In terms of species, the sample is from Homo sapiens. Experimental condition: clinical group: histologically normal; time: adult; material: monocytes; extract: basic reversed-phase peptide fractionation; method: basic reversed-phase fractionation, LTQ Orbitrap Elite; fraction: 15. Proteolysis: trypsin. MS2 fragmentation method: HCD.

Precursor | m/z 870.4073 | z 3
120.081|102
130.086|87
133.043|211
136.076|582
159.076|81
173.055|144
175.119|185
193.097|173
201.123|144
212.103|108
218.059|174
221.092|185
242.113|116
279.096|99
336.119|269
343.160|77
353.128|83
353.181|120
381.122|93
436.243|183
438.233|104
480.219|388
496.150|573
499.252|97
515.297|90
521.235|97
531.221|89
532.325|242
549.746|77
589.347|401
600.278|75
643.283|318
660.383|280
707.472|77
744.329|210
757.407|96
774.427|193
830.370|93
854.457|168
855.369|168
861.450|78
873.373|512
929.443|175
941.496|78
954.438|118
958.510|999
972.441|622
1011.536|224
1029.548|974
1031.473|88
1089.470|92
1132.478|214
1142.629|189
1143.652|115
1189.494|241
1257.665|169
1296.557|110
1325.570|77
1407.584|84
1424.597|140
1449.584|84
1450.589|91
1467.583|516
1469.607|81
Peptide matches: {"[Carbamyl]-EGLHYTEVC[Carbamidomethyl]GYDIASPNAGPLFR": "99%"}
Precursor mass error: -0.6 ppm
Explained intensity: 82%
Protein match: Tripeptidyl-peptidase 2 (TPP2, P29144)
Species: Homo sapiens
Ion assignments:
958.51,y9
1029.55,y10
972.44,b8
136.08,imm Y
496.15,int C[Carbamidomethyl]GYD
1467.58,b12
873.37,b7
589.35,y5
480.22,b4
643.28,b5
660.38,y6
336.12,int GYD
532.33,y4
1189.49,b10
1011.54,y10-H2O
1132.48,b9
133.04,imm C(cam)
744.33,b6
774.43,y7
1142.63,y11
175.12,y1
221.09,int GY
436.24,y8^2+
218.06,int C[Carbamidomethyl]G
193.10,int GY-CO
1257.67,y12
855.37,b7-H2O
854.46,y8-NH3
173.06,b1
954.44,b8-H2O
212.10,int PN
120.08,imm F
279.10,int YD
381.12,int C[Carbamidomethyl]GY
1450.59,b12-H2O isotope
515.30,y4-NH3
531.22,int HYTE
1449.58,b12-H2O
159.08,int AS
343.16,b3